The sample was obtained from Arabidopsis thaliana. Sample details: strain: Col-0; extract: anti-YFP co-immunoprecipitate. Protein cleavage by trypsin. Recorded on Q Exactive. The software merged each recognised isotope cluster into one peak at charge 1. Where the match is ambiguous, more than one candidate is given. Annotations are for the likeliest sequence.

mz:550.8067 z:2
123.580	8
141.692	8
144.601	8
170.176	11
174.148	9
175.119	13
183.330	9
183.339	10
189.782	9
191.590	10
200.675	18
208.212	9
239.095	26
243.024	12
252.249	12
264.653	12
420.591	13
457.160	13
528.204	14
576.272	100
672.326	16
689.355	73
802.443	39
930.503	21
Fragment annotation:
- 175.119: y1 +R
- 576.272: y5
- 689.355: y6 +L
- 802.443: y7 +L
- 930.503: y8 +Q
- 672.326: y6-NH3
Putative peptide: VAQLLSENAR, confident, 99%
Elemental formula: C46H81N15O16; Theoretical neutral mass: 1099.5986 Da; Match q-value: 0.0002; Neutral mass: 1099.599 Da